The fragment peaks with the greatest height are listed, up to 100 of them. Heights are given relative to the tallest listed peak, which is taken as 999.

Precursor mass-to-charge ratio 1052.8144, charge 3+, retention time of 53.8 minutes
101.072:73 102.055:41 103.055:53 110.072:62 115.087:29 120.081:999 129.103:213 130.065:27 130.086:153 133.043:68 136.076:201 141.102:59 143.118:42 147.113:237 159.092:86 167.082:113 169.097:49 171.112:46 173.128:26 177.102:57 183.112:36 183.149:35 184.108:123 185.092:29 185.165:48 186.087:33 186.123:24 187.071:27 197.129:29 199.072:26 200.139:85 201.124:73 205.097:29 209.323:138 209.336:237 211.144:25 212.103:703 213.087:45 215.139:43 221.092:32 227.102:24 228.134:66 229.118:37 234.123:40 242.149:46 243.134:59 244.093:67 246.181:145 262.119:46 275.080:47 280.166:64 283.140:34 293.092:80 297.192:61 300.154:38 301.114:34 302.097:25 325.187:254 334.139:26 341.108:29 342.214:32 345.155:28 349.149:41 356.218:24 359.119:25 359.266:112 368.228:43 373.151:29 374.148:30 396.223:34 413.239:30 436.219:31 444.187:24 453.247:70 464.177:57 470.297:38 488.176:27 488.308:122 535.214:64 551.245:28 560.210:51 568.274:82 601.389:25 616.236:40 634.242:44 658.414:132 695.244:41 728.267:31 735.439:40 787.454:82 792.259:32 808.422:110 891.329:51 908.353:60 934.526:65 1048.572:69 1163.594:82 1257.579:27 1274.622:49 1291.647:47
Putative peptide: YGQDAC[Carbamidomethyl]NVGDEGGFAPNIQDNFEGLELVK
P(correct): 99%
Monoisotopic mass: 3155.4142 Da | Precursor mass error: +2.3 ppm | Explained intensity: 55% | Backbone bonds with an ion: 18 of 28 | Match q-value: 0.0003 | Precursor neutral mass: 3155.421 Da | Order taken from the database: Y1-G2, N7-V8, G9-A15, P16-I18
Marked peaks:
| m/z | ion |
|---|---|
| 147.113 | y1 |
| 246.181 | y2 |
| 359.266 | y3 |
| 488.308 | y4 |
| 601.389 | y5 |
| 658.414 | y6 |
| 787.454 | y7 |
| 934.526 | y8 |
| 1048.572 | y9 |
| 1163.594 | y10 |
| 1291.647 | y11 |
| 808.422 | y14^2 |
| 221.092 | b2 |
| 349.149 | b3 |
| 464.177 | b4 |
| 535.214 | b5 |
| 695.244 | b6 |
| 908.353 | b8 |
| 129.103 | y1-H2O |
| 130.086 | y1-NH3 |
| 470.297 | y4-H2O |
| 1274.622 | y11-NH3 |
| 792.259 | b7-NH3 |
| 891.329 | b8-NH3 |
| 244.093 | internal EGG |
| 262.119 | internal GGF |
| 283.140 | internal APN |
| 300.154 | internal EGL |
| 301.114 | internal GQD |
| 302.097 | internal GDE |
| 325.187 | internal PNI |
| 334.139 | internal FEG |
| 356.218 | internal LEL |
| 359.119 | internal GDEG |
| 374.148 | internal C[Carbamidomethyl]NV |
| 396.223 | internal APNI |
| 413.239 | internal GLEL |
| 453.247 | internal PNIQ |
| 568.274 | internal PNIQD |
| 101.072 | imm Q |
| 102.055 | imm E |
| 120.081 | imm F |
| 133.043 | imm C(cam) |
| 136.076 | imm Y |

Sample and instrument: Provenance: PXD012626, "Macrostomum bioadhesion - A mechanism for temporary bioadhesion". The sample material stems from Macrostomum lignano. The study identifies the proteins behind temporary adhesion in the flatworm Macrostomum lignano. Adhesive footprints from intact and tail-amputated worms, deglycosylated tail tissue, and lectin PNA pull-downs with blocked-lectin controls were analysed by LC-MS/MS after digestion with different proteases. The protease used was trypsin. Tandem mass spectra were obtained on Q Exactive by means of HCD fragmentation.